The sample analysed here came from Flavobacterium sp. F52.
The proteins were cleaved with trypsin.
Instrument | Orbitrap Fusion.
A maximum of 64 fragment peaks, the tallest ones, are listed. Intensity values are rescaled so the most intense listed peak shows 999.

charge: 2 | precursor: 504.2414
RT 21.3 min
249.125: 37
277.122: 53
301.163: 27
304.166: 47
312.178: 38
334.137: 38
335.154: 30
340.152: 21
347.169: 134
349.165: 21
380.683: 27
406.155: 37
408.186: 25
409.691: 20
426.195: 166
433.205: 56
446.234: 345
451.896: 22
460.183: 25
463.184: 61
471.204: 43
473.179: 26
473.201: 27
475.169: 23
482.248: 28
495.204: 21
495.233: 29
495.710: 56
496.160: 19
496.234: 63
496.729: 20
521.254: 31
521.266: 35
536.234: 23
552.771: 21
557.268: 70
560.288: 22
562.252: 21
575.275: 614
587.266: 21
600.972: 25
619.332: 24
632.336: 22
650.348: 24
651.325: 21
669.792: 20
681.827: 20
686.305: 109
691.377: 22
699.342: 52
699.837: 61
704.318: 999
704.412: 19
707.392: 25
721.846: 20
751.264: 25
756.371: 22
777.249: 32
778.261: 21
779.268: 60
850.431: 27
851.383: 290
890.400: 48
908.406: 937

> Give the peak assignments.
y3: 347.169
y4: 446.234
y5: 575.275
y6: 704.318
y7: 851.383
y7^2: 426.195
y8: 908.406
b3: 304.166
b4: 433.205
b5: 562.252
y5-H2O: 557.268
y6-H2O: 686.305
y8-H2O: 890.400
prec-H2O^2: 495.233
internal GFE: 334.137
internal FEE: 406.155

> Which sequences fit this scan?
VGFEEVDGR
Match confidence: secure
Also possible: none in contention

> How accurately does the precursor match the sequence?
Theory gives m/z 504.2433; the error is then -3.7 ppm.

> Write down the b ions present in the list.
b3, b4 and b5.

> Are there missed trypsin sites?
No, none.

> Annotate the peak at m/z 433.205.
Assignment for m/z 433.205: b4, i.e. the first 4 residues (VGFE), charge 1+.